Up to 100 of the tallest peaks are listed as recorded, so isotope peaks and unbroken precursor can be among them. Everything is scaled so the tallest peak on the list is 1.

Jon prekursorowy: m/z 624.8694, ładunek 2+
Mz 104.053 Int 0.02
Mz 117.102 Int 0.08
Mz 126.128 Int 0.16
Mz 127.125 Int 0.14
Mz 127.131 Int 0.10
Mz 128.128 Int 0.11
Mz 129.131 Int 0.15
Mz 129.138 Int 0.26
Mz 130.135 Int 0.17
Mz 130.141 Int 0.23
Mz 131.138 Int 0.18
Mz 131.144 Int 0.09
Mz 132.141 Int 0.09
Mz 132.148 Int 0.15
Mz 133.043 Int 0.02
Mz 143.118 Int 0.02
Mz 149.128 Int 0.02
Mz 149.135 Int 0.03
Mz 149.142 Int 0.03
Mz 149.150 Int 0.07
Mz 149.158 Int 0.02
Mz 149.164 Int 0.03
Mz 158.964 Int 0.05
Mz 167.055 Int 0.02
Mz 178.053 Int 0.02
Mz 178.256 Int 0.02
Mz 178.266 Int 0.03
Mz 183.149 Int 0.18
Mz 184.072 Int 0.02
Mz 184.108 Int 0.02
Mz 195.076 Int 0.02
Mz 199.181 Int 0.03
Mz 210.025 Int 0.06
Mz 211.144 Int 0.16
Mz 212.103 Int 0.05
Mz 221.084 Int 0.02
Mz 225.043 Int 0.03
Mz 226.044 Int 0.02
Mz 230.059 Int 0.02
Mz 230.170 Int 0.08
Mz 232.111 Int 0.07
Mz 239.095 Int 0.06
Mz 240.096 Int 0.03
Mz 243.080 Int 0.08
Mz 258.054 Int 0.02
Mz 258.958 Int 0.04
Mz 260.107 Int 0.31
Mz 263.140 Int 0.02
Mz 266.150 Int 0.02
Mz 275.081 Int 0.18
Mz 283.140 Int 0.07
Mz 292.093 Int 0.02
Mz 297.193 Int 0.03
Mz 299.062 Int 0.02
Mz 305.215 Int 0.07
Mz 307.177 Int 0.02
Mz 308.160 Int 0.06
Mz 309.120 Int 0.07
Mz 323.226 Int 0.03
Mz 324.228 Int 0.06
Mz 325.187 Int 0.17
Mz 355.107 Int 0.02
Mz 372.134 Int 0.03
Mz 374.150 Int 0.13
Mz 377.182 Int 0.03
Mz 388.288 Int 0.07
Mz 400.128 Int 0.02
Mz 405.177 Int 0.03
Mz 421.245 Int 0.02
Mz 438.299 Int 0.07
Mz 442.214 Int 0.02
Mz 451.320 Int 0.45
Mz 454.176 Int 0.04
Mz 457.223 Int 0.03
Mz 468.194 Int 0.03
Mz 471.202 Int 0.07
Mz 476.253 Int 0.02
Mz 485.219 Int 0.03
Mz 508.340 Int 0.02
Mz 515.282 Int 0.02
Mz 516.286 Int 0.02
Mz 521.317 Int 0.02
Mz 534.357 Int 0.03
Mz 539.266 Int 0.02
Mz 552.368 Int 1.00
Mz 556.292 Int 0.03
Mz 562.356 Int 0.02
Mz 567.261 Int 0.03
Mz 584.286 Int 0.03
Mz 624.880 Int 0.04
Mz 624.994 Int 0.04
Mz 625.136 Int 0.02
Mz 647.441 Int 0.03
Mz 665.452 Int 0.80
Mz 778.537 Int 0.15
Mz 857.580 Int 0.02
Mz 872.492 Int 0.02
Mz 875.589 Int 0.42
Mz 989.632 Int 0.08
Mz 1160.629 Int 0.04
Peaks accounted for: 126.128 tag reporter, 127.125 tag reporter, 127.131 tag reporter, 128.128 tag reporter, 129.131 tag reporter, 129.138 tag reporter, 130.135 tag reporter, 130.141 tag reporter, 131.138 tag reporter, 131.144 tag reporter, 132.141 tag reporter, 132.148 tag reporter, 133.043 imm. C(cam), 183.149 int PI-CO, 184.108 int NP-CO, 211.144 int PI, 212.103 int NP, 232.111 a2, 260.107 b2, 275.081 int C[Carbamidomethyl]N, 305.215 whole tag, 324.228 int PII, 325.187 int NPI, 372.134 int C[Carbamidomethyl]NP, 374.150 b3, 438.299 y5 2+, 451.320 y1, 454.176 b4-NH3, 471.202 b4, 485.219 int C[Carbamidomethyl]NPI, 534.357 y2-H2O, 552.368 y2, 556.292 a5, 567.261 b5-NH3, 584.286 b5, 647.441 y3-H2O, 665.452 y3, 778.537 y4, 857.580 y5-H2O, 875.589 y5, 989.632 y6
Candidates, best first:
1. VC[Carbamidomethyl]NPIITK[TMTpro] (prob. 0.99)
Calculated mass: 1247.7232 Da | Precursor mass error: +0.8 ppm | Explained intensity: 78% | Bond coverage: 6 of 7

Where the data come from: The sample was obtained from Mus musculus. The sample: material: heart. The digestion used trypsin. The instrument in this experiment was Orbitrap Fusion Lumos; ions were fragmented by HCD.